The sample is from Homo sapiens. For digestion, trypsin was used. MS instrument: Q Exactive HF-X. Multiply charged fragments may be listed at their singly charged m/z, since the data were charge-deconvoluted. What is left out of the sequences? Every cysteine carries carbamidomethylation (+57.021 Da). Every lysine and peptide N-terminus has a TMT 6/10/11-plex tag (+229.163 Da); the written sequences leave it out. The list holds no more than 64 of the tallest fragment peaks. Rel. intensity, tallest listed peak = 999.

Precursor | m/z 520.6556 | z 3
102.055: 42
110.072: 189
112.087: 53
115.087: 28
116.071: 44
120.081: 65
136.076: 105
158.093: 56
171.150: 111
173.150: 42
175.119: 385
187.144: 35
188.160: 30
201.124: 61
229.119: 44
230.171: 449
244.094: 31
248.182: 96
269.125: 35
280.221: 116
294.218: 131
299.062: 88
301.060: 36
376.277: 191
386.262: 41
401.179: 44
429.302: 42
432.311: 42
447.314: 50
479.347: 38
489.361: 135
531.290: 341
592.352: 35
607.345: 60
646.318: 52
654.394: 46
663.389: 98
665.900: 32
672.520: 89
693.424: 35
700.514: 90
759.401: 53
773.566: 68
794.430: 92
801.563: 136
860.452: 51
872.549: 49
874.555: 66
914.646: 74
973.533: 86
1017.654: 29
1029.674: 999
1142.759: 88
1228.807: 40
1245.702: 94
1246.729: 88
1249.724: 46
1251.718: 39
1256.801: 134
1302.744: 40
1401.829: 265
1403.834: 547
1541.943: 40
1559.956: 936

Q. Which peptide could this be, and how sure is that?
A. {"KLTLDINER": "99%"}

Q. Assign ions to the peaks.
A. Imm-E 102.055, Imm-R-NH3 112.087, y1-NH3 158.093, y1 175.119, cleaved tag 230.171, b1++ 294.218, y3-NH3 401.179, y4 531.290, y5 646.318, a2 672.520, b8++ 693.424, b2 700.514, y6 759.401, a3 773.566, b3 801.563, y7 860.452, b4 914.646, y8 973.533, b5 1029.674, b6 1142.759, a7 1228.807, b7 1256.801, p 1559.956

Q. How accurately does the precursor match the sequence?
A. The computed m/z is 520.6556; the error is therefore +0.1 ppm.

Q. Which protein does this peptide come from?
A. Regulator of nonsense transcripts 2 (UPF2, Q9HAU5), residues 1214 to 1222.

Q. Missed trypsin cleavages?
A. 1, located after K1.